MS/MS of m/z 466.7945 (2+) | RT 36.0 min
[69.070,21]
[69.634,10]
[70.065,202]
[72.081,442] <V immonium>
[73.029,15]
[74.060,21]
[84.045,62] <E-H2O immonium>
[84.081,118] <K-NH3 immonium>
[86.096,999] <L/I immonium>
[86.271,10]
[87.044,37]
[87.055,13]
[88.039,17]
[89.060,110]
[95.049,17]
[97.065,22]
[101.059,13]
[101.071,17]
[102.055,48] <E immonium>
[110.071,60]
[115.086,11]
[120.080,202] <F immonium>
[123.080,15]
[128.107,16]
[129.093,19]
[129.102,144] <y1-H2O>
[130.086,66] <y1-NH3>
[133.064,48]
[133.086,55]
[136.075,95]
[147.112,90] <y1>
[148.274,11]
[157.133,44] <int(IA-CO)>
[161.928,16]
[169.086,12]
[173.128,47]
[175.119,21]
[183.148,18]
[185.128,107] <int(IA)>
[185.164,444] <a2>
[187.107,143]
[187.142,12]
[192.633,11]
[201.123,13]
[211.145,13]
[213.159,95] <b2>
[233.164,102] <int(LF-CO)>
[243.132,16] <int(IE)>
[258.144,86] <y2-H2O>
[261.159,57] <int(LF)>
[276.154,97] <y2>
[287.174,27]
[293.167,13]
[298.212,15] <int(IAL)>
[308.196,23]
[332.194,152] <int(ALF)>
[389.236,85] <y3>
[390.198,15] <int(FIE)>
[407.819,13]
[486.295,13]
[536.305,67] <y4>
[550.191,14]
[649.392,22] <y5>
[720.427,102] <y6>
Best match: VIALFIEK - 99%
Modifications: none
Formula: C46H77N9O11
Mass error: +0.2 ppm
Matched intensity: 74%
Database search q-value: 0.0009
Organism: Saccharomyces cerevisiae
Observed mass: 931.574 Da
Residues whose order the peaks leave open: V1-I2

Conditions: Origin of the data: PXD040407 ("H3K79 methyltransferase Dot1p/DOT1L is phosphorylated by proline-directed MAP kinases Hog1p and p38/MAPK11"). The sample under study is from Saccharomyces cerevisiae. Peptides analysed by nano-LC-MS/MS with HCD on an Orbitrap (Q Exactive). Recorded for this sample: material: purified Dot1p protein (gel band). The peptides come from proteins digested with trypsin. Measurements were performed with Q Exactive HF as the instrument.